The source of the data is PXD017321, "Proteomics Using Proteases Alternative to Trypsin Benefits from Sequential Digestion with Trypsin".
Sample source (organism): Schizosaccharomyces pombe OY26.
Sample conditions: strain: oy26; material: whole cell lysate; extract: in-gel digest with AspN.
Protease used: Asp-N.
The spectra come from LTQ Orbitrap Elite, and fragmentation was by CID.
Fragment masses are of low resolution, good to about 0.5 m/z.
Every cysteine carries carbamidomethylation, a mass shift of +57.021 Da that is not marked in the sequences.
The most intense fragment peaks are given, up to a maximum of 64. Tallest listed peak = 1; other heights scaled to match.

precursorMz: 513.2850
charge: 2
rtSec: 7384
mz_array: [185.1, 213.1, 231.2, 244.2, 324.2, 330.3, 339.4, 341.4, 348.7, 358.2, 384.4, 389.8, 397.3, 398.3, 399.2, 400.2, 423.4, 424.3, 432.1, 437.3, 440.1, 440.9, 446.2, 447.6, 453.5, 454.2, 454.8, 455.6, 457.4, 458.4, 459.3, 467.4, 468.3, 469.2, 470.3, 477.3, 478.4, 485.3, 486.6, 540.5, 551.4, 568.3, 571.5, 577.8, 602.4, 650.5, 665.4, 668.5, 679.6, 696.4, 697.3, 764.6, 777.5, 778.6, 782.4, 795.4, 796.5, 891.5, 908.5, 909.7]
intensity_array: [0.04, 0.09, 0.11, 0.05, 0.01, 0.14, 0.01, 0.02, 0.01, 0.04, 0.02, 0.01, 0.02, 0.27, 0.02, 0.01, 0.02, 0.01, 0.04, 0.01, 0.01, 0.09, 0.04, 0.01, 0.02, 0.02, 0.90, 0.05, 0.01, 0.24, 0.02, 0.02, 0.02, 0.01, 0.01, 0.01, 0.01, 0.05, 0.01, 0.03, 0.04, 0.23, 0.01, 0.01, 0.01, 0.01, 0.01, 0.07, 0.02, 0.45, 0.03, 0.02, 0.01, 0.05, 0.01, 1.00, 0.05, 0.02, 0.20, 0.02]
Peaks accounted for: 231.2 -> y2 +LV, 330.3 -> y3 +V, 458.4 -> y4 +Q, 668.5 -> y6 +PL, 244.2 -> b2 +DQ, 358.2 -> b3 +N, 568.3 -> b5 +PL, 696.4 -> b6 +Q, 795.4 -> b7 +V, 908.5 -> b8 +L, 213.1 -> y2-18, 551.4 -> b5-17, 891.5 -> b8-17, 459.3 -> y4 isotope, 697.3 -> b6 isotope, 796.5 -> b7 isotope
Best candidate: DQNPLQVLV (very strong, 99%)
Modified residues: none
Elemental formula: C45H76N12O15
Precursor mass error: +0.1 ppm
Explained intensity: 57%
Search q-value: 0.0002